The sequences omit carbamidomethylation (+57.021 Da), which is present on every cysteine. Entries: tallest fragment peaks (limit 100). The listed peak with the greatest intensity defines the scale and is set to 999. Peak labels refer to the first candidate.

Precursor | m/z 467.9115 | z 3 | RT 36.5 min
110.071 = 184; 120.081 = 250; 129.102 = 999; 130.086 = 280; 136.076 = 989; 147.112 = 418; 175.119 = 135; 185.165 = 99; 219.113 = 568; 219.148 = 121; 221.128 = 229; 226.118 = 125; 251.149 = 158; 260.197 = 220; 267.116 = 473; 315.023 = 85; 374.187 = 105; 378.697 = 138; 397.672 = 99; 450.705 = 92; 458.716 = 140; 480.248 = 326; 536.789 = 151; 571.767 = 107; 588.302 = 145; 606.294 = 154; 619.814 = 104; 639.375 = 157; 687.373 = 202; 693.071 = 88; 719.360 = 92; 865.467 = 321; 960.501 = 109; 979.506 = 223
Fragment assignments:
147.112  y1 +K
260.197  y2 +I
639.375  y5 +HIE
865.467  y7 +PE
979.506  y8 +N
450.705  b7 2+
571.767  b9 2+ +IE
129.102  y1-H2O
130.086  y1-NH3
267.116  a2
251.149  int HI
374.187  int MKN
110.071  immonium H
136.076  immonium Y
Ranked matches:
  YMKNPEHIEIK	0.99
Elemental formula: C63H100N16O18S
Calculated monoisotopic mass: 1400.7122 Da
Error: +0.3 ppm
Matched intensity: 58%
Bonds covered: 6 of 10
Protein: ATP-dependent RNA helicase DbpA (dbpA, A0ABN3ZFV8)
Taxon: Bacillus atrophaeus
Measured neutral mass: 1400.713 Da

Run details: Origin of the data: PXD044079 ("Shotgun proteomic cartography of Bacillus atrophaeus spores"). The sample was sourced from Bacillus atrophaeus ATCC 9372. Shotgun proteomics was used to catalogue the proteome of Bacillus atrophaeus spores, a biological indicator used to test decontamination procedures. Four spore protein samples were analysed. Recorded for this sample: strain: ATCC 9372; material: spores; extract: SDS-PAGE single band, trypsin digest. The protease used was trypsin. These spectra were measured on Q Exactive HF.